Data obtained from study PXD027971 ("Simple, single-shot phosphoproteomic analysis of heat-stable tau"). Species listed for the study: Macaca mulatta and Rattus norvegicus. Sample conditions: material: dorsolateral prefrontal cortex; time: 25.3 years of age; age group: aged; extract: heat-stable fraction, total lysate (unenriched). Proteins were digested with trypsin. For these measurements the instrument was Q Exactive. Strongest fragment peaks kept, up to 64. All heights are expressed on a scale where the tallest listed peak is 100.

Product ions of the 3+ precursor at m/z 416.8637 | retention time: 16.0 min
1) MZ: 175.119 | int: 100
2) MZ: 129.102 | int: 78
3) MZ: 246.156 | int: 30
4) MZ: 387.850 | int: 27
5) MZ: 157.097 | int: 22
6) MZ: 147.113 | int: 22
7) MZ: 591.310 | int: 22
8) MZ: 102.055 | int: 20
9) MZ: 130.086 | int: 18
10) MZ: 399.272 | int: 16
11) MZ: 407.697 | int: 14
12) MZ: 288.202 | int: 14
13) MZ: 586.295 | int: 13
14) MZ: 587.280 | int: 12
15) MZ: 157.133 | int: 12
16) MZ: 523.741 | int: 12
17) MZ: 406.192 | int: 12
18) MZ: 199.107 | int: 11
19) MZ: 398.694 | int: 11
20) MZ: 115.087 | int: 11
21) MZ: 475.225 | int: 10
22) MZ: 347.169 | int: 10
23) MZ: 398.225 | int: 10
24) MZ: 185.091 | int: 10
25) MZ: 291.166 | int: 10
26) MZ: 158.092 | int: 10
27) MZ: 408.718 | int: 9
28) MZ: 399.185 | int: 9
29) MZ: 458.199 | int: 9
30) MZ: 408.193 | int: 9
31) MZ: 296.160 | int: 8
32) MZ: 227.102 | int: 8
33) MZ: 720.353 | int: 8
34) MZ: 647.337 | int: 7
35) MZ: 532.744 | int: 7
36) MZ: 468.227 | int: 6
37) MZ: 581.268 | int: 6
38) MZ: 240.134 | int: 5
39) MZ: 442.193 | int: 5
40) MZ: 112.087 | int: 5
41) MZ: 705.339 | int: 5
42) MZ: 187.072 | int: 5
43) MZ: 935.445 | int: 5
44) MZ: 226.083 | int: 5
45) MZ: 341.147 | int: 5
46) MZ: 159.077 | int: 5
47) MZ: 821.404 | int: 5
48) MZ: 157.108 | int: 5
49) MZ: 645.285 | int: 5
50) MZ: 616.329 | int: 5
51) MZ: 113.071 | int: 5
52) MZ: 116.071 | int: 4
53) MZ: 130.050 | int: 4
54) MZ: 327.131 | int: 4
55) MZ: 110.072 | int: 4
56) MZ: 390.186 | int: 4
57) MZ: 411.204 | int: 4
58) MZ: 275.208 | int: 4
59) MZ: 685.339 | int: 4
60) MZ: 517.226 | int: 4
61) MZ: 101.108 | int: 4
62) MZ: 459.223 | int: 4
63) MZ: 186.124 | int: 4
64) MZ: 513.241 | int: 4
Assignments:
* 147.113 = y1 +K
* 291.166 = y3 +GS
* 406.192 = y4 +D
* 591.310 = y6 +GK
* 296.160 = y6 2+
* 720.353 = y7 +E
* 821.404 = y8 +T
* 411.204 = y8 2+
* 935.445 = y9 +N
* 468.227 = y9 2+
* 532.744 = y10 2+ +E
* 581.268 = y11 2+ +P
* 387.850 = y11 3+
* 185.091 = b2 +SP
* 129.102 = y1-H2O
* 130.086 = y1-NH3
* 459.223 = y9-H2O 2+
* 523.741 = y10-H2O 2+
* 157.097 = a2
* 341.147 = internal PEN
* 442.193 = internal PENT
* 101.108 = Imm-K
* 102.055 = Imm-E
Likeliest peptide: SPENTEGKDGSK
Estimated probability: 90%
Mods: none
Elemental formula: C49H81N15O23
Mass error: +5.0 ppm
Share of listed intensity explained: 43%
Bonds covered: 9 of 11
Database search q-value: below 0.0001
Neutral mass: 1247.569 Da
Order not fixed by the main ion series: G7-K8, G10-S11